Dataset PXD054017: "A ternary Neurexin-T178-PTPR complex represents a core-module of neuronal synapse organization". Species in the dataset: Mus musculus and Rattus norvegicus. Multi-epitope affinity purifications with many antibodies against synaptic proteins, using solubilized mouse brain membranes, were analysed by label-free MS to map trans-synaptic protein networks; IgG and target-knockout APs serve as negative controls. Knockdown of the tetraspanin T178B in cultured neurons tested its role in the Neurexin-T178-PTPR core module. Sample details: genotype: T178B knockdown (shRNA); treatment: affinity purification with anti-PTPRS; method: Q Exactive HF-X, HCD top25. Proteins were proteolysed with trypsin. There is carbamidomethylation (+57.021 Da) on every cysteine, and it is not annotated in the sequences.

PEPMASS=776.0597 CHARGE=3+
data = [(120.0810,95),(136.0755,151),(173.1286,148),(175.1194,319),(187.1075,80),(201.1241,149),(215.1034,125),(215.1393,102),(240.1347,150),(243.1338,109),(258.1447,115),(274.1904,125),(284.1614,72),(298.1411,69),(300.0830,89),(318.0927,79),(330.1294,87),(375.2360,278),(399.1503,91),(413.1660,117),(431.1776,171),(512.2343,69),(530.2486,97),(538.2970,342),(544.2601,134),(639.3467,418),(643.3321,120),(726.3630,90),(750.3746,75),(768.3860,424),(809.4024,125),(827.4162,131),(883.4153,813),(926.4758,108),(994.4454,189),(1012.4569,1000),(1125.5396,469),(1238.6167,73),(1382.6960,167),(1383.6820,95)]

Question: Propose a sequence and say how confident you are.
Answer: VDDSLLTTVGSLLEDETYTVR (prob. 99%)

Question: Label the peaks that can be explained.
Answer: 136.0755 -> imm(Y); 173.1286 -> internal-SL-CO; 175.1194 -> y1+; 187.1075 -> a2+; 201.1241 -> internal-SL; 215.1034 -> b2+; 215.1393 -> internal-LT; 240.1347 -> internal-TVG-H2O; 243.1338 -> internal-LE; 258.1447 -> internal-TVG; 274.1904 -> y2+; 300.0830 -> internal-DDS-H2O; 318.0927 -> internal-DDS; 330.1294 -> b3+; 375.2360 -> y3+; 399.1503 -> b4-H2O+; 431.1776 -> internal-DDSL; 512.2343 -> b5-H2O+; 530.2486 -> b5+; 538.2970 -> y4+; 639.3467 -> y5+; 643.3321 -> b6+; 726.3630 -> b7-H2O+; 750.3746 -> y6-H2O+; 768.3860 -> y6+; 827.4162 -> b8-H2O+; 883.4153 -> y7+; 926.4758 -> b9-H2O+; 994.4454 -> y8-H2O+; 1012.4569 -> y8+; 1125.5396 -> y9+; 1238.6167 -> y10+; 1382.6960 -> y12+

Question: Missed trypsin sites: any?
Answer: No site was missed.

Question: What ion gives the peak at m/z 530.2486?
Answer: m/z 530.2486 is assigned as b5+, that is, the first 5 residues (VDDSL), charge 1+.

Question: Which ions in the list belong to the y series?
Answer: y1, y2, y3, y4, y5, y6, y7, y8, y9, y10 and y12.